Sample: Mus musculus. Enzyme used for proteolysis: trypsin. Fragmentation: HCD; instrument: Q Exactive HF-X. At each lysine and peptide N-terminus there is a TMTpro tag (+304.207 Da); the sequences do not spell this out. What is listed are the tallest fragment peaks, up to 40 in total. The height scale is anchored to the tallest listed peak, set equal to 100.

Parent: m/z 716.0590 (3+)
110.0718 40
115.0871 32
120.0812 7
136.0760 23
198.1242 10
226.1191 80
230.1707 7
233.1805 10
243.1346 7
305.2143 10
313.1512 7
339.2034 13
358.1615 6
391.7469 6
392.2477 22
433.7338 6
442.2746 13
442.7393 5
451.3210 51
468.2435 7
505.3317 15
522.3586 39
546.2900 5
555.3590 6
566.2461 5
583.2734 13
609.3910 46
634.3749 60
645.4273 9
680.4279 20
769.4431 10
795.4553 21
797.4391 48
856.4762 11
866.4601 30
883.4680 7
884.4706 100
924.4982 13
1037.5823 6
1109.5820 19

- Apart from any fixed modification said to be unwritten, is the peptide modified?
  Nope.

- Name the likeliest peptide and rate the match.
  SIEYSPQLEDASAK [very high, 99%]

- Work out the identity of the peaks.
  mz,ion
451.3210,y1
522.3586,y2
609.3910,y3
680.4279,y4
795.4553,y5
924.4982,y6
1037.5823,y7
392.2477,b1
505.3317,b2
634.3749,b3
797.4391,b4
884.4706,b5
1109.5820,b7
866.4601,b5-H2O
769.4431,a4
856.4762,a5
198.1242,internal PQ-CO
226.1191,internal PQ
243.1346,internal IE
313.1512,internal SPQ
339.2034,internal PQL
358.1615,internal LED
468.2435,internal PQLE
583.2734,internal PQLED
136.0760,immonium Y
305.2143,tag ion

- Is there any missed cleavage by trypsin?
  There are none.

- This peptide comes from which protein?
  Basement membrane-specific heparan sulfate proteoglycan core protein (Hspg2, Q05793), residues 93 to 106.